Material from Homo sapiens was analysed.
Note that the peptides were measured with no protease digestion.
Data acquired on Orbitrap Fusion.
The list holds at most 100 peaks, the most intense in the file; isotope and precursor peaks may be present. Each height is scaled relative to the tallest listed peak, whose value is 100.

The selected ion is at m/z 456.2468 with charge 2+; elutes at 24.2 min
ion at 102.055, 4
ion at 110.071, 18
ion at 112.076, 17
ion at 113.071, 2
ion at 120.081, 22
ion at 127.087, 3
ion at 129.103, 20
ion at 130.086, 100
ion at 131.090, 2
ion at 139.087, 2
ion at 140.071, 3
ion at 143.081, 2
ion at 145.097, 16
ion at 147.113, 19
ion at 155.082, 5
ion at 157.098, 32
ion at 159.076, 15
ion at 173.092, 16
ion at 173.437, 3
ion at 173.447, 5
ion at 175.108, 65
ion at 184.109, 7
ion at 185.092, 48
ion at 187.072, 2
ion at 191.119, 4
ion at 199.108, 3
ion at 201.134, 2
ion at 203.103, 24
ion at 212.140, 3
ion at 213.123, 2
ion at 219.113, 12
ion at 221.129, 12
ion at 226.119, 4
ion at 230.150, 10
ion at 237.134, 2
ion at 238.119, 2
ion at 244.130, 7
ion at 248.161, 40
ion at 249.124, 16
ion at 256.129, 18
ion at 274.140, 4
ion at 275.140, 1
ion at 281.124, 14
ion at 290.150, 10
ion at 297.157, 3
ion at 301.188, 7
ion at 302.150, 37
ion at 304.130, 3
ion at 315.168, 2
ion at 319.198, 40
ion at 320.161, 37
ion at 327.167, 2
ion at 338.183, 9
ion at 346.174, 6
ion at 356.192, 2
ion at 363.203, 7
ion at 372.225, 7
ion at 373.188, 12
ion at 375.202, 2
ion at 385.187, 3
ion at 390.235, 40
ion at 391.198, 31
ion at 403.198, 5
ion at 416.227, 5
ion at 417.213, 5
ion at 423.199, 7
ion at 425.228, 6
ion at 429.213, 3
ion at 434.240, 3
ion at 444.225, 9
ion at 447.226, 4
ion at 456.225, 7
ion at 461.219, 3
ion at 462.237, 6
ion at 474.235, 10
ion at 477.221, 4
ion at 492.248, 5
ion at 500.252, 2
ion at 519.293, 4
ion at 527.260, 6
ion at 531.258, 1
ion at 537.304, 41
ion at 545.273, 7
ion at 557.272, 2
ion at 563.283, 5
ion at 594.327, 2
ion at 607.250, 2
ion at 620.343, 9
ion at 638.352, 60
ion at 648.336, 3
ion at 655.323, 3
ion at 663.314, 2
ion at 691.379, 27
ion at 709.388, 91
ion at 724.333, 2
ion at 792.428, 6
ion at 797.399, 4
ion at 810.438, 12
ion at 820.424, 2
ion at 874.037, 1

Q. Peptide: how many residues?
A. Its length is 9 residues.

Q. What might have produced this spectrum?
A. TTATFAATK
Confidence: 0.99

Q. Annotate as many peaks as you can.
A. 120.081 [imm(F)], 129.103 [y1-H2O], 130.086 [y1-NH3], 131.090 [y1-NH3 13C], 143.081 [internal-AA], 145.097 [internal-TA-CO], 147.113 [y1], 155.082 [internal-TA-H2O], 173.092 [internal-TA], 175.108 [a2], 185.092 [b2-H2O], 191.119 [internal-FA-CO], 203.103 [b2], 219.113 [internal-FA], 221.129 [internal-TF-CO], 226.119 [internal-AAT-H2O], 230.150 [y2-H2O], 244.130 [internal-AAT], 248.161 [y2], 249.124 [internal-TF], 256.129 [b3-H2O], 274.140 [b3], 290.150 [internal-FAA], 301.188 [y3-H2O], 302.150 [internal-ATF-H2O], 319.198 [y3], 320.161 [internal-ATF], 372.225 [y4-H2O], 390.235 [y4], 391.198 [internal-ATFA], 519.293 [y5-H2O], 537.304 [y5], 620.343 [y6-H2O], 638.352 [y6], 691.379 [y7-H2O], 709.388 [y7], 792.428 [y8-H2O], 810.438 [y8]

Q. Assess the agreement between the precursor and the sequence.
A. Using the theoretical m/z of 456.2453, one obtains an error of +3.3 ppm.

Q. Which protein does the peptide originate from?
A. Protein Tob1 (TOB1, P50616), residues 178 to 186.

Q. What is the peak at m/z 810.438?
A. The identity of the m/z 810.438 peak is y8: the last 8 residues (TATFAATK), charge 1+.

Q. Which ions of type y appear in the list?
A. y1, y2, y3, y4, y5, y6, y7 and y8.